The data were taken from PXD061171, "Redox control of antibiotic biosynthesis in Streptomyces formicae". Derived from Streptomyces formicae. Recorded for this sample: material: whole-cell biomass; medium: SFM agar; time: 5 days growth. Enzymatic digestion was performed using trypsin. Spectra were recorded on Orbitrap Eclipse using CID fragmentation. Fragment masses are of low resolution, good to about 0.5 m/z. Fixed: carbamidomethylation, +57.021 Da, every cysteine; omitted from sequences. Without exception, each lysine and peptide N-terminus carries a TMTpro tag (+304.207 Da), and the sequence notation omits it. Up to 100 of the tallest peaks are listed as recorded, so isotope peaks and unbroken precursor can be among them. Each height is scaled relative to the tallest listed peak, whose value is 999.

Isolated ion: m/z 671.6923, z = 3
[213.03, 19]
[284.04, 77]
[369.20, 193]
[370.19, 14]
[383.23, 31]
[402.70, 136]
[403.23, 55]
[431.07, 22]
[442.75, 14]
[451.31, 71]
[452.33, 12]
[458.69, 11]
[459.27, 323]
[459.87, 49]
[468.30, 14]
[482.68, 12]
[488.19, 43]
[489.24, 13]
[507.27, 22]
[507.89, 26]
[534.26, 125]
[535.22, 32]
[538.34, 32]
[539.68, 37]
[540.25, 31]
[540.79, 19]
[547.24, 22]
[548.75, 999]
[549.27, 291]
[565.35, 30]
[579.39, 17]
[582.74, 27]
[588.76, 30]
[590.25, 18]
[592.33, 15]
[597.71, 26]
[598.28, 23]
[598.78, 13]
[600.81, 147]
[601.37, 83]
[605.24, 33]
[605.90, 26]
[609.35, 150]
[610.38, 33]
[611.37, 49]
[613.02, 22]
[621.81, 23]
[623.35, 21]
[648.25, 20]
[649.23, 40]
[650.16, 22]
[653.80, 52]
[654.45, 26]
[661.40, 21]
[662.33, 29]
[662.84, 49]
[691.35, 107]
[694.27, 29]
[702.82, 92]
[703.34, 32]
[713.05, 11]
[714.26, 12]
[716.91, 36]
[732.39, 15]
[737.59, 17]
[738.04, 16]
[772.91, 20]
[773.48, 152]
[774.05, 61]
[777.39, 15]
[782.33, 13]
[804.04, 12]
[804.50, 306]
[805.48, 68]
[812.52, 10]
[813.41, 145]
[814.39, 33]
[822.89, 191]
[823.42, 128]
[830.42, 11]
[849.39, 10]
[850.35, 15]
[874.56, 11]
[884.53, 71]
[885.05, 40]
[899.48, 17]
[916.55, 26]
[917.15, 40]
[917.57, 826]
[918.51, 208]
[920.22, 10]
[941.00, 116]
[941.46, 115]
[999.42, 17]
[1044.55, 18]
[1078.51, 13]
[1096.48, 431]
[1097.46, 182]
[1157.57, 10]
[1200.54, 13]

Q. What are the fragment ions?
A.
ion	m/z
y3 +HLN	383.23
y5 +PE	609.35
y7 +FG	813.41
y9 +DA	999.42
y10 +P	1096.48
y10 2+	548.75
y11 2+ +L	605.24
b4	691.35
b5 2+ +L	402.70
b6 +L	917.57
b6 2+	459.27
b8 2+ +PD	565.35
b9 2+ +A	600.81
b11 2+ +FG	702.82
b15 2+	941.00
b5 or y15 2+	804.50
y5 isotope	610.38
y7 isotope	814.39
b6 isotope	918.51
y10 isotope	1097.46

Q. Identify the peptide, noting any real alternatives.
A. TLGDLLPDAFGPEHLN
P(correct): 99%